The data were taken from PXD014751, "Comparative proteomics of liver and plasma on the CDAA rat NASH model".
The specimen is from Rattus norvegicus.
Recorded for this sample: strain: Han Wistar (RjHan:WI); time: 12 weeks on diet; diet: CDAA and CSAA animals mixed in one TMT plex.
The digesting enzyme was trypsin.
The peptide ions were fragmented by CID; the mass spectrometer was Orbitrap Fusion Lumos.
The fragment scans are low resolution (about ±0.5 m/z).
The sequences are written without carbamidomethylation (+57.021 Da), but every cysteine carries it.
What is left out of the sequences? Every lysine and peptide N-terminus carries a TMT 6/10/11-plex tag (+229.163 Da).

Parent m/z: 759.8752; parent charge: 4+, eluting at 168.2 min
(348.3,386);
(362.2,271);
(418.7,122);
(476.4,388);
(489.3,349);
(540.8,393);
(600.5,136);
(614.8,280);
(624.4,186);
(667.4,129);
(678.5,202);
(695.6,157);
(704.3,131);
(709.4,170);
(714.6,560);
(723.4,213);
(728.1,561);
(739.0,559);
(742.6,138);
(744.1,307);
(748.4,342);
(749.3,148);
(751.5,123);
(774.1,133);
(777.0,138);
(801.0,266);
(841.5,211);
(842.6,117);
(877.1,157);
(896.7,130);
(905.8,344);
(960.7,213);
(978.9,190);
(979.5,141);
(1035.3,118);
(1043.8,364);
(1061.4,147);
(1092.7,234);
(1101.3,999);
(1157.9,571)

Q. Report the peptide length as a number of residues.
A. Its length is 20 residues.

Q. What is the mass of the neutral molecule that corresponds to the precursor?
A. M = (m/z − 1.00728) × 4 = 3035.472 Da.

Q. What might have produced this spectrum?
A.
  MQPHLDEFQEKWNEEVEAYR - 0.99

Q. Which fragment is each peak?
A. b4++ (362.2) | b5++ (418.7) | b6++ (476.4) | b2+ (489.3) | b7++ (540.8) | b11+++ or b8++ (614.8) | b9++ (678.5) | b4+ (723.4) | y10++ (777.0) | b15+++ (801.0) | y11++ (841.5) | b17+++ (877.1) | y12-H2O++ (896.7) | y12++ (905.8) | y13++ (978.9) | y14++ (1043.8) | y15++ (1101.3) | y16++ (1157.9)